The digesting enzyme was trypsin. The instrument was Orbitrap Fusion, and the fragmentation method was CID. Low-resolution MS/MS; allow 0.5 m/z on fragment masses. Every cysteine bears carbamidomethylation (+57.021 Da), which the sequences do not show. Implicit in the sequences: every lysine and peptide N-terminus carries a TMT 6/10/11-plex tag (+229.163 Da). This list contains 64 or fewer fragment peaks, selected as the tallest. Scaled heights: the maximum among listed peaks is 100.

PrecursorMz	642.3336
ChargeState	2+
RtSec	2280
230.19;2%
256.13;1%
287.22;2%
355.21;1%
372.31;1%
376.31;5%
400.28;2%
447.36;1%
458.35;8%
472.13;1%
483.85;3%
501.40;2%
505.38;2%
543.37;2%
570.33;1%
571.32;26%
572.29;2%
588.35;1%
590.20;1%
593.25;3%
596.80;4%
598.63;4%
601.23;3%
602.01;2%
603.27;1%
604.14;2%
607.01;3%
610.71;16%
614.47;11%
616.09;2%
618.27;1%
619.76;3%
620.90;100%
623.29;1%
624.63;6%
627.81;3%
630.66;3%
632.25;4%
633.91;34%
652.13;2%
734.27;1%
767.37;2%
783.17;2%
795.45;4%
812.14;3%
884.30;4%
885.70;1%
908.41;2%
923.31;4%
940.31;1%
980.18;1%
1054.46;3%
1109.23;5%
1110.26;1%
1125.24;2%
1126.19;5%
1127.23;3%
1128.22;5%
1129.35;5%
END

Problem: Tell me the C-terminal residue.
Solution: R (arginine).

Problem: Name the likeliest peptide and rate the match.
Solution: GLTMYQGER - 0.99

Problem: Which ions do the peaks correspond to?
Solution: b3 at 501.40, b4-18 at 614.47, b4 at 632.25, b5 at 795.45, y7 at 884.30, b6 at 923.31

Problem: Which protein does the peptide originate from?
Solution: Hephaestin (HEPH, Q9BQS7), residues 977 to 985.